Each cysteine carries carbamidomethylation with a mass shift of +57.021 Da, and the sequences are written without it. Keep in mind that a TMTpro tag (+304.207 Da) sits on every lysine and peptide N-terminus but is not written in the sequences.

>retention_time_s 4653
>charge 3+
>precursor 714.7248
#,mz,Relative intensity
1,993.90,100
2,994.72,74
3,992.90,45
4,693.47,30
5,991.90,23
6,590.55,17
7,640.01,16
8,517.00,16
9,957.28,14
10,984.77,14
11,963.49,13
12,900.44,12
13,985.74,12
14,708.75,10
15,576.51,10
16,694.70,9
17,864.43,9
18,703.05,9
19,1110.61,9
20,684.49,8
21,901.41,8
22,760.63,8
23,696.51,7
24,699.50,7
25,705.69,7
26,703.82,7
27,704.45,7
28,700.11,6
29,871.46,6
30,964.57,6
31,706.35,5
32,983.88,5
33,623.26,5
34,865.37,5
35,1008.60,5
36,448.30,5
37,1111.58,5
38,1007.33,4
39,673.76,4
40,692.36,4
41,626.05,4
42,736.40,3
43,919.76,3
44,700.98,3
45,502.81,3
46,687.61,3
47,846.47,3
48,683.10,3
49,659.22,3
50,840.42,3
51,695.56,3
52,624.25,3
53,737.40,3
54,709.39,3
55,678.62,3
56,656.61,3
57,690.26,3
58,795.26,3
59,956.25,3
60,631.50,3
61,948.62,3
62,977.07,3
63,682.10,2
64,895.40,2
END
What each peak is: 623.26 [y4], 736.40 [y5], 864.43 [y6], 963.49 [y7], 1110.61 [y8], 517.00 [b4(2+)], 590.55 [b5(2+)], 640.01 [b6(2+)], 984.77 [b11(2+)], 708.75 [p-H2O(3+)], 865.37 [y6 isotope], 964.57 [y7 isotope], 1111.58 [y8 isotope]
Possible sequences:
#1 KGTHFVQLCCQR: confident
Modifications: only the fixed ones
Formula: C80[13C]14H154N24[15N]4O24S2
Monoisotopic mass: 2141.1483 Da
Error: +2.0 ppm
Matched intensity: 20%
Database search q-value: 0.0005
Organism: Homo sapiens

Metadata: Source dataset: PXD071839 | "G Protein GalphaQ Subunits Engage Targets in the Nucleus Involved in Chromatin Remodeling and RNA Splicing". Sample species: Homo sapiens. Sample details: strain: HEK293A; material: cells; extract: streptavidin pulldown of biotinylated proteins; multiplexed conditions: Galphaq(Q209L)-TurboID, Galphaq(wild type)-TurboID, TurboID-CaaX control. The proteins were cleaved with trypsin. Acquired on Orbitrap Fusion with CID. Fragment m/z values are accurate only to about 0.5.